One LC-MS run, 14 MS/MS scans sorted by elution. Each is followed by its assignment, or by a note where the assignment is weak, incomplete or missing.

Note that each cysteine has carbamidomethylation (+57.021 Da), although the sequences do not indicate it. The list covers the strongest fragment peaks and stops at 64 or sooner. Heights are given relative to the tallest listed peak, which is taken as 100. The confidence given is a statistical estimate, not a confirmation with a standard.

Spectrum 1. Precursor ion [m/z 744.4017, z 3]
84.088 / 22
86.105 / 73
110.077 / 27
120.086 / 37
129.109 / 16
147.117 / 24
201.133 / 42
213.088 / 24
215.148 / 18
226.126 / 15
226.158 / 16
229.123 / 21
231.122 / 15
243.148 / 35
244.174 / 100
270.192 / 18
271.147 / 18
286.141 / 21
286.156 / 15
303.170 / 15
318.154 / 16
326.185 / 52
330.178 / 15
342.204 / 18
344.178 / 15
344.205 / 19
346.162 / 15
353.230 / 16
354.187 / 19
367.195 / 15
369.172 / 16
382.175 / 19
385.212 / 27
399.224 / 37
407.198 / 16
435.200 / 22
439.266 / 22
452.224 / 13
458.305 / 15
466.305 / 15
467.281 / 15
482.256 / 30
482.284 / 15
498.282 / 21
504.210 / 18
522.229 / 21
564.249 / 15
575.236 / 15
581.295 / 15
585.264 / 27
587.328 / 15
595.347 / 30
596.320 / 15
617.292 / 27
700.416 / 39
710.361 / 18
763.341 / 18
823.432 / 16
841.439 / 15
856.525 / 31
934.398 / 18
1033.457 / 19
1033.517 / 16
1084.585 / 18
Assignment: LSFTDAQGNVIDLGVIETIPK at M+1
ID confidence: 0.55
Close rivals: LSFTDAQGNVINLGVIETIPK at M+2 (confidence 0.25); LSFKDAQGN(deam)AIDLGVIETIPK at M+1 (confidence 0.05)
Peak labels, assuming the first: 147.117 = y1, 244.174 = y2, 458.305 = y4, 587.328 = y5, 700.416 = y6, 856.525 = y8, 1084.585 = y10, 564.249 = b5, 763.341 = b7, 934.398 = b9, 1033.517 = b10, 342.204 = y6-NH3++, 330.178 = b3-H2O, 617.292 = b6-H2O, 286.141 = internal DLG, 344.178 = internal IET, 399.224 = internal IDLG

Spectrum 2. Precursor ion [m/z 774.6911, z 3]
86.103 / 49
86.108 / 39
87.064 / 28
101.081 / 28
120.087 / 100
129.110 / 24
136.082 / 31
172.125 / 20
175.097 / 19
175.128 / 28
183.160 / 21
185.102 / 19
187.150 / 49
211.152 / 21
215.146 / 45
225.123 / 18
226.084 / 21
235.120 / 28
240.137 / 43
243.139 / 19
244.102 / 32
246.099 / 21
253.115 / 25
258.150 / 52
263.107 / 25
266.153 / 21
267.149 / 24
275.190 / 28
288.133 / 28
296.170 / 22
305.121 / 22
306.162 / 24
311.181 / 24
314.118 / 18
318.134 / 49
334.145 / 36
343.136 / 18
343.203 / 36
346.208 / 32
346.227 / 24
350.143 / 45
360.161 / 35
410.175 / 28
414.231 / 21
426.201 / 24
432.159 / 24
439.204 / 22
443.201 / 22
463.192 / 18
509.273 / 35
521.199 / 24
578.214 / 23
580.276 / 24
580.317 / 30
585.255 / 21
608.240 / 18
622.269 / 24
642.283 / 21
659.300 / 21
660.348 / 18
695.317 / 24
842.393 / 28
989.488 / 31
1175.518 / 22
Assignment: TLQAMNELDMGEFFN(deam)AYAQK
ID confidence: 0.98
Close rivals: -
Peak labels: 346.208 = y3, 509.273 = y4, 580.317 = y5, 695.317 = y6, 842.393 = y7, 989.488 = y8, 1175.518 = y10, 215.146 = b2, 343.203 = b3, 414.231 = b4, 659.300 = b6, 258.150 = y2-NH3, 642.283 = b6-NH3, 187.150 = a2, 334.145 = internal GEF, 360.161 = internal LDM, 410.175 = internal FFN(deam)

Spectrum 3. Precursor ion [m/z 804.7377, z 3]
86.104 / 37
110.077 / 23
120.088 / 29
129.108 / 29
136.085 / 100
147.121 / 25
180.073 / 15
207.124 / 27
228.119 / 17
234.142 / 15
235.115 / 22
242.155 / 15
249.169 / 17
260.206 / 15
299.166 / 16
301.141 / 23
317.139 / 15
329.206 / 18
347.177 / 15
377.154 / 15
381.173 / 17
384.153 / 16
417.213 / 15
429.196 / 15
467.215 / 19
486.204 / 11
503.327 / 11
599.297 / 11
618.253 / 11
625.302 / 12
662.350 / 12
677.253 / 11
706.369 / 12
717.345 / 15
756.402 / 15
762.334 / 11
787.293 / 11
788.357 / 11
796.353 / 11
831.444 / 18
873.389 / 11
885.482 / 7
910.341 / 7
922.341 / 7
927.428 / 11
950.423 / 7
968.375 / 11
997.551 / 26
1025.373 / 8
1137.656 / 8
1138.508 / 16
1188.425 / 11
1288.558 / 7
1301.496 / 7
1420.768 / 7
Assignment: IGYQHYFNDYIGLAYYGIIK at M+1
ID confidence: 0.90
Close rivals: -
Peak labels: 260.206 = y2, 756.402 = y6, 997.551 = y9, 599.297 = b5, 762.334 = b6, 1138.508 = b9

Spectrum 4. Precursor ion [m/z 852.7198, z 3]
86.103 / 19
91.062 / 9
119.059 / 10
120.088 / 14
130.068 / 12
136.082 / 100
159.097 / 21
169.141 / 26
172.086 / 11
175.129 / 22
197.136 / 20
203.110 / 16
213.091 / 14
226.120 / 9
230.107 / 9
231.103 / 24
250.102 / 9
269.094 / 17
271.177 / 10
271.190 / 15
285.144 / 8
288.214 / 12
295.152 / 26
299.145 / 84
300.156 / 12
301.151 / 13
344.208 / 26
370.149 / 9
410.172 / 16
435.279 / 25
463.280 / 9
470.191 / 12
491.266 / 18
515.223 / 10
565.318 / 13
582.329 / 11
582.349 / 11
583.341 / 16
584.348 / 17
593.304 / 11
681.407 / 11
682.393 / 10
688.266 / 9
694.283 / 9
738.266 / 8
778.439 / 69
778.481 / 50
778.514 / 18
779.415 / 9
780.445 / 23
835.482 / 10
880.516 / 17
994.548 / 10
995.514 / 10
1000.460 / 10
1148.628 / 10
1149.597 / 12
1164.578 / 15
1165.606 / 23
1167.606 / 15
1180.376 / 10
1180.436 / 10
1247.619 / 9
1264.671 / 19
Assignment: YYTEEGNWDLVGNNTPVFFIR + a sodium ion in place of a proton (+21.982 Da) (site open)
ID confidence: 0.40
Close rivals: -
Peak labels: 288.214 = y2, 435.279 = y3, 582.349 = y4, 681.407 = y5, 778.481 = y6, 1164.578 = y10, 1000.460 = y17++, 1180.436 = b9, 271.177 = y2-NH3, 565.318 = y4-NH3, 410.172 = b3-H2O, 136.082 = a1, 299.145 = a2, 344.208 = internal PVF, 491.266 = internal PVFF

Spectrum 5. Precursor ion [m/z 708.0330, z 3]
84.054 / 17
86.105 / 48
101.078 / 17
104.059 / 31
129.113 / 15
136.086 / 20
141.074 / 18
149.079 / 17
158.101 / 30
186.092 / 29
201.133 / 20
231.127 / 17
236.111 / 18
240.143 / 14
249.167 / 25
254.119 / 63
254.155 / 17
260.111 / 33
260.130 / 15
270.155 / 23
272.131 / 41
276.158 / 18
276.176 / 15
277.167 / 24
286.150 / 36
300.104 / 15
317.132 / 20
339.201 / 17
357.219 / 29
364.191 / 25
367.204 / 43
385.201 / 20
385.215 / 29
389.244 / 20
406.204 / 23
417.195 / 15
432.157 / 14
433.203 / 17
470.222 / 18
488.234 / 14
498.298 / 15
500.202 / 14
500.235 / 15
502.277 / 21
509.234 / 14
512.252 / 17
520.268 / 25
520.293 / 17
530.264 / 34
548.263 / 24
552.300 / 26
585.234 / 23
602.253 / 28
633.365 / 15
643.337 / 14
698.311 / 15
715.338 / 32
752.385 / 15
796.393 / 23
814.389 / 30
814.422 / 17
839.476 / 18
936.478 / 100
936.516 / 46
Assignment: LDDLEPNAREYIRFIEK at M+1
ID confidence: 0.55
Close rivals: FSLWEDQLKLERETTAR (confidence 0.15)
The evidence is split between these peptides.
Peak labels, assuming the first: 276.158 = y2, 389.244 = y3, 715.338 = b12++, 129.113 = imm R

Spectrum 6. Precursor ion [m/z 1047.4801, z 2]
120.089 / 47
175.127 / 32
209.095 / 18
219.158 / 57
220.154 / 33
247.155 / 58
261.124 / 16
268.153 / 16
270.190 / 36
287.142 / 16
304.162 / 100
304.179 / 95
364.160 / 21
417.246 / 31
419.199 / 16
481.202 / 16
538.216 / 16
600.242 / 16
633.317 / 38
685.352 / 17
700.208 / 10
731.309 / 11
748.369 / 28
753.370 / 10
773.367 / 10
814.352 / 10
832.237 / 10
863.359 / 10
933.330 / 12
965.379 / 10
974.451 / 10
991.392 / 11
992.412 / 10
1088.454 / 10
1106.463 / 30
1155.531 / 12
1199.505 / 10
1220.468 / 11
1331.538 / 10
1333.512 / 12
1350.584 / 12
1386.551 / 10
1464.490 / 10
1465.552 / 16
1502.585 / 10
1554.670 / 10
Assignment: FVGLVIDEDNQ(deam)DDLTDER
ID confidence: 0.45
Close rivals: FVGLVIDEDN(deam)QDDLTDER (confidence 0.45)
The peaks do not settle the modification site.
Peak labels, assuming the first: 419.199 = y3, 633.317 = y5, 748.369 = y6, 863.359 = y7, 992.412 = y8, 1106.463 = y9, 1465.552 = y12, 304.162 = b3, 417.246 = b4, 287.142 = y2-NH3, 731.309 = y6-NH3, 1088.454 = y9-H2O, 1333.512 = y11-NH3

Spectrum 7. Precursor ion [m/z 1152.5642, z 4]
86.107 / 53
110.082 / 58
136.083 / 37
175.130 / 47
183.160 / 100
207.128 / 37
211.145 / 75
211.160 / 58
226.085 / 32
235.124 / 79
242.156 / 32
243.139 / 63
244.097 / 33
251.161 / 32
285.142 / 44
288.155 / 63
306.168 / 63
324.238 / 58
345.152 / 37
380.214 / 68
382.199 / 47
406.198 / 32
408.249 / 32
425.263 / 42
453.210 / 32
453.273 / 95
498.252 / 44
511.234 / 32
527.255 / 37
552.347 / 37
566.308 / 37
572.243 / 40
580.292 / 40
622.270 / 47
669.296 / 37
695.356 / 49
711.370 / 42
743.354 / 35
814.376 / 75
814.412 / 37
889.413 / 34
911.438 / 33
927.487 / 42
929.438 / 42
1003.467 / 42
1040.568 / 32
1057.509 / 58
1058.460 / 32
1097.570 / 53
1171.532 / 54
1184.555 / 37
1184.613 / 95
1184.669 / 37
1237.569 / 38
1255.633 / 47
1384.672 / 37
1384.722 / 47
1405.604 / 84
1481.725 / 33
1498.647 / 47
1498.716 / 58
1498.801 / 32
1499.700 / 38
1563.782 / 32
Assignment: IIISGGSKEQGMTLGCLSELVGNSDITLGSYGNSLVLFADSFEK
ID confidence: 0.35
Close rivals: AGFYQDLSFEKILDFFKNILENDTIYHCNDAHYSALHR at M+2 (confidence 0.15)
The evidence is split between these peptides.
Peak labels, assuming the first: 1255.633 = y11, 1498.716 = y43+++, 406.198 = y3-NH3, 1184.613 = b12-NH3

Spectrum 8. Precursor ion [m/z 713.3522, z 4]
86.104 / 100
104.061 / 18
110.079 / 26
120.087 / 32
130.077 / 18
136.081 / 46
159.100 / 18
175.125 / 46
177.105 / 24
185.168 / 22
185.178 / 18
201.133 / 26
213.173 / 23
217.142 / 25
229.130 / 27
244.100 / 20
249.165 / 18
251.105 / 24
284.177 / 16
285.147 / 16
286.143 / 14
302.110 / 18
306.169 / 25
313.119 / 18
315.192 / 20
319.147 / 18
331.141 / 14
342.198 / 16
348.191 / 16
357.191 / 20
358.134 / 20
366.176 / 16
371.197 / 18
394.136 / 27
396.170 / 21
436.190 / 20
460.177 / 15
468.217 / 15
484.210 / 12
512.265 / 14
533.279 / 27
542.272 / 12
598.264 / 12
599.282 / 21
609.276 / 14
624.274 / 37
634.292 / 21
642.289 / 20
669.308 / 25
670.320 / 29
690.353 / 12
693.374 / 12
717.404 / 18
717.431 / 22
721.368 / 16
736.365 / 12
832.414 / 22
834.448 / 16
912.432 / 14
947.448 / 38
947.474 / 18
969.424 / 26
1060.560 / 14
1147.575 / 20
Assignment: AGDNILKINN(deam)ESTLSMSIDDAINLMR at M+1
ID confidence: 0.30
Close rivals: AGDNILKIN(deam)NESTLSMSIDDAINLMR at M+1 (confidence 0.25); AGDNILKINNESTLSMSIDDAINLMR at M+2 (confidence 0.25)
The extra dalton could be deamidation or an isotope peak.
Peak labels, assuming the first: 175.125 = y1, 306.169 = y2, 533.279 = y4, 717.404 = y6, 832.414 = y7, 947.474 = y8, 1060.560 = y9, 1147.575 = y10, 244.100 = b3, 358.134 = b4, 947.448 = y17-NH3++, 348.191 = b7-NH3++

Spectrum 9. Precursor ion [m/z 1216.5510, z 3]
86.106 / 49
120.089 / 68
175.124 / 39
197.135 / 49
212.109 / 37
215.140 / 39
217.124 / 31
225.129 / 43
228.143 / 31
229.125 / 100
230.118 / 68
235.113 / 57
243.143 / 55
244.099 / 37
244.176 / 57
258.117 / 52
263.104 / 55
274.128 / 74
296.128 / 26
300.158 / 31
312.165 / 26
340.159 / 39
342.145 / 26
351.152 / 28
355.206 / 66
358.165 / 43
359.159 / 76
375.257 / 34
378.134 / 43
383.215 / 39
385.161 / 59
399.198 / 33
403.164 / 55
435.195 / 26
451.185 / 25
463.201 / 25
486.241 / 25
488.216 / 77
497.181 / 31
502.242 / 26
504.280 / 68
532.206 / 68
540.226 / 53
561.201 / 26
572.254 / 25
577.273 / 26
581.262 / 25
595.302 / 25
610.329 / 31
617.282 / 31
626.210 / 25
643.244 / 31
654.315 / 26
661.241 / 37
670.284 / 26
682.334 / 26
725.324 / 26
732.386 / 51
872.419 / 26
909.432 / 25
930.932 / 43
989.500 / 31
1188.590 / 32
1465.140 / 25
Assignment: ELDFDVPVGNYGDSYDRYCLYMLEIDESIR at M+1
ID confidence: 0.40
Close rivals: ELDFDVPVGN(deam)YGDSYDRYCLYMLEIDESIR (confidence 0.20)
The extra dalton could be deamidation or an isotope peak.
Peak labels, assuming the first: 175.124 = y1, 504.280 = y4, 732.386 = y6, 930.932 = y14++, 243.143 = b2, 358.165 = b3, 682.334 = y11-H2O++, 225.129 = b2-H2O, 340.159 = b3-H2O, 215.140 = a2

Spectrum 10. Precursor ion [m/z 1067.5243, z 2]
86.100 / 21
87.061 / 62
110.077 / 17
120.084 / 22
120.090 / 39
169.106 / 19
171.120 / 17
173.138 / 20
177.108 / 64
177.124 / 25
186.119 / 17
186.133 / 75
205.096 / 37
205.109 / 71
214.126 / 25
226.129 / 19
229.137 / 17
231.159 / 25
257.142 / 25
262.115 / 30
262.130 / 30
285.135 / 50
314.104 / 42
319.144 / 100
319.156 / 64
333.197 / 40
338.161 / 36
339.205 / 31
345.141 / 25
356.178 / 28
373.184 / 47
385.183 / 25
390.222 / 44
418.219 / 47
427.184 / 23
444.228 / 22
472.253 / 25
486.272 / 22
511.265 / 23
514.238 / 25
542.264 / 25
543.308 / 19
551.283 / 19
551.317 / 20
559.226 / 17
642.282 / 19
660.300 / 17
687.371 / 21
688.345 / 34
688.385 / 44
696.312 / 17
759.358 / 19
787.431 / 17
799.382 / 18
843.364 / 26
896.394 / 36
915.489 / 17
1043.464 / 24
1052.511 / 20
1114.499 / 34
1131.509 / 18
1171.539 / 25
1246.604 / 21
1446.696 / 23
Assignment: GFNVIGVSIDSEQVHFAWK at M+1
ID confidence: 0.70
Close rivals: -
Peak labels: 333.197 = y2, 551.283 = y4, 688.345 = y5, 787.431 = y6, 915.489 = y7, 1246.604 = y10, 1446.696 = y12, 205.096 = b2, 319.144 = b3, 418.219 = b4, 687.371 = b7, 1114.499 = y9-NH3, 177.108 = a2, 390.222 = a4, 345.141 = internal SEQ, 356.178 = internal HFA, 120.084 = imm F, 688.385 = b7 13C

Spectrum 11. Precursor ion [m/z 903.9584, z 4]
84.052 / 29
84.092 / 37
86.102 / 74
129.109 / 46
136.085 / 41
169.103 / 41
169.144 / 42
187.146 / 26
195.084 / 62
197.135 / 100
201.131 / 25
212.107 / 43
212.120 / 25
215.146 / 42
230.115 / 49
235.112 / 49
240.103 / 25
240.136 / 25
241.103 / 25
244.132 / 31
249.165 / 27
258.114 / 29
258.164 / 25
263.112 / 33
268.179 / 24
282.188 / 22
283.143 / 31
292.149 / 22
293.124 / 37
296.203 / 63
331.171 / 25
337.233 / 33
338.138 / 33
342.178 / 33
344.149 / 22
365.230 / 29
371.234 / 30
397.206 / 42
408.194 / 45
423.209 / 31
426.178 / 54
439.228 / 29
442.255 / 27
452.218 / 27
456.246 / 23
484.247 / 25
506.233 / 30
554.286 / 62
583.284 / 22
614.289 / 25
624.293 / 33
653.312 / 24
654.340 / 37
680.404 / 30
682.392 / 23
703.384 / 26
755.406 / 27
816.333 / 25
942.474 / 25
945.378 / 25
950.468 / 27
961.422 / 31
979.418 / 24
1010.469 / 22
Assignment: WAPEVDGEILINDSALTTPLKPGHYTIMPSAFK at M+1
ID confidence: 0.25
Close rivals: WAPEVDGEILIN(deam)DSALTTPLKPGHYTIMPSAFK (confidence 0.20); QEPAPVVEEKPAIESGTIIASVYFDFDKYEIK (confidence 0.05)
Peak labels, assuming the first: 365.230 = y3, 397.206 = y7++, 258.114 = b2, 583.284 = b5, 439.228 = y8-NH3++, 979.418 = b9-H2O

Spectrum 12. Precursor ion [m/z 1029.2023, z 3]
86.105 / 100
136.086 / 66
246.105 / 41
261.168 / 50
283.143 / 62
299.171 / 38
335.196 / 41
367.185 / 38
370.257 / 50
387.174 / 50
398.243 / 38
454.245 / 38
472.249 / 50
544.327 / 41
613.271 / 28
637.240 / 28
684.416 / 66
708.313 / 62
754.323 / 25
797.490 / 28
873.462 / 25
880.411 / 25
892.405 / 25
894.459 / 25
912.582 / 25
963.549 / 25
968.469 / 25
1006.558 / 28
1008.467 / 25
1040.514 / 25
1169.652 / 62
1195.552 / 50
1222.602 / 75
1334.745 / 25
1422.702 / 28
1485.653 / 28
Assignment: IQGVVITHGTDTLEESAYFLNLVLHSTK
ID confidence: 0.90
Close rivals: -
Peak labels: 335.196 = y3, 472.249 = y4, 684.416 = y6, 797.490 = y7, 1334.745 = y11, 1040.514 = y18++, 1422.702 = y26++, 299.171 = b3, 398.243 = b4, 1006.558 = b10, 1222.602 = b12, 454.245 = y4-H2O

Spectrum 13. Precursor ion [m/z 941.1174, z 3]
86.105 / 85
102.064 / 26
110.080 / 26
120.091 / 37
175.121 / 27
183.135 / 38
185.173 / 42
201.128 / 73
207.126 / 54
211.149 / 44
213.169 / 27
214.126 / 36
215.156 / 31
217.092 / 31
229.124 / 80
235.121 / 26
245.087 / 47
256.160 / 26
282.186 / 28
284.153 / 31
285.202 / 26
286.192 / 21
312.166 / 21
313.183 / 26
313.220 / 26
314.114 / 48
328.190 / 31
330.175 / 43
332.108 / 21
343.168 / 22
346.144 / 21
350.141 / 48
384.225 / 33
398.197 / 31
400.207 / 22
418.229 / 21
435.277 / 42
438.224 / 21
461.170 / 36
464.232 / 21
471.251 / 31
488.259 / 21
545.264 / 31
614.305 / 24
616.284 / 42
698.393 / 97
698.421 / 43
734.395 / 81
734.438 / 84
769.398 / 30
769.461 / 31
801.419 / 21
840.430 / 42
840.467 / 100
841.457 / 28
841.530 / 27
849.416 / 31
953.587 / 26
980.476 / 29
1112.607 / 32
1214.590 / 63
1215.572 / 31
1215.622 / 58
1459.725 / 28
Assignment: LDESFDLVITDINMPHMDGLEFLR at M+1
ID confidence: 0.85
Close rivals: -
Peak labels: 175.121 = y1, 435.277 = y3, 734.438 = y6, 849.416 = y7, 980.476 = y8, 1214.590 = y10, 1459.725 = y12, 229.124 = b2, 418.229 = y3-NH3, 201.128 = a2, 330.175 = a3, 328.190 = internal DLV, 332.108 = internal DES, 343.168 = internal DIN, 350.141 = internal SFD

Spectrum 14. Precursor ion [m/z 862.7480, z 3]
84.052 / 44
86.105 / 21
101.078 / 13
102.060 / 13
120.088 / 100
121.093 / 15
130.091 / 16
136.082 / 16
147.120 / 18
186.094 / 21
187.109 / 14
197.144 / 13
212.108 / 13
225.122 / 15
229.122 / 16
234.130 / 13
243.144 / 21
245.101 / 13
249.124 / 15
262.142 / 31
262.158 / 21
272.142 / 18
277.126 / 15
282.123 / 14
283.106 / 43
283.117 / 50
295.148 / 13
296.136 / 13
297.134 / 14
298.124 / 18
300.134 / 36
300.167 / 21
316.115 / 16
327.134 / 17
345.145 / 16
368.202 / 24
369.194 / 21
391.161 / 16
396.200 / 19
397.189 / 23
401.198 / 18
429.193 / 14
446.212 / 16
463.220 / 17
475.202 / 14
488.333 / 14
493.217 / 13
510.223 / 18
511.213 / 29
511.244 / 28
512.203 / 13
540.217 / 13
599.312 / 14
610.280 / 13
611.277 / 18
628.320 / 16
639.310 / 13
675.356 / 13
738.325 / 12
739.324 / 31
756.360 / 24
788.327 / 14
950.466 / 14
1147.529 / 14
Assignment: QGNLDVELEFFQTNFEGEIIDK at M+1
ID confidence: 0.40
Close rivals: QGNLDVELEFFQTN(deam)FEGEIIDK (confidence 0.05)
The extra dalton could be deamidation or an isotope peak.
Peak labels, assuming the first: 262.142 = y2, 186.094 = b2, 300.134 = b3, 756.360 = b7, 130.091 = y1-NH3, 282.123 = b3-H2O, 283.106 = b3-NH3, 396.200 = b4-NH3, 511.213 = b5-NH3, 610.280 = b6-NH3, 739.324 = b7-NH3, 272.142 = a3, 316.115 = internal EGE, 391.161 = internal NFE, 611.277 = b6-NH3 13C

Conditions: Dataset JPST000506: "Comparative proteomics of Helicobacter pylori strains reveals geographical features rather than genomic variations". Recorded for this sample: organism: Helicobacter pylori. The protease here was trypsin.